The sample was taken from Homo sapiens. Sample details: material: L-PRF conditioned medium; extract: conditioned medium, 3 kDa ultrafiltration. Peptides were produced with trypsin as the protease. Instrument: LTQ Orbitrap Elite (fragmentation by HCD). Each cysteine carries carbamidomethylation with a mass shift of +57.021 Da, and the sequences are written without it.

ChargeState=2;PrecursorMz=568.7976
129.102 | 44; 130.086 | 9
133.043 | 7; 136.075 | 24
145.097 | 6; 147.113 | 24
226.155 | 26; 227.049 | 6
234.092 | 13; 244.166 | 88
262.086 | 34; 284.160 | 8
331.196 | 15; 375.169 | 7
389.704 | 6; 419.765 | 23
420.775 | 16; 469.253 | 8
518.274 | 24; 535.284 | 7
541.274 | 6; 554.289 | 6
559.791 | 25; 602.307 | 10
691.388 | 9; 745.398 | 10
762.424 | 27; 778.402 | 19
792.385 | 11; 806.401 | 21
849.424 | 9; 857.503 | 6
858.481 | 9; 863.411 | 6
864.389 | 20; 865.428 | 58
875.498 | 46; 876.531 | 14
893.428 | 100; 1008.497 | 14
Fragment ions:
893.428 b8+
244.166 y2+
865.428 a8+
129.102 y1-H2O+
262.086 b2+
762.424 y7+
226.155 y2-H2O+
559.791 p-H2O++
147.113 y1+
518.274 y9++
806.401 b7+
778.402 a7+
331.196 y3+
234.092 a2+
745.398 y7-NH3+
602.307 b5+
858.481 y8-NH3+
130.086 y1-NH3+
691.388 y6+
535.284 y5+
133.043 imm C(cam)
375.169 b3+
857.503 y8-H2O+
Peptide: TCLARGFSPK (99%)
Chemical formula: C49H81N15O14S
Calculated monoisotopic mass: 1135.5808 Da
Matched intensity: 72%
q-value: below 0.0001
Precursor neutral mass: 1135.581 Da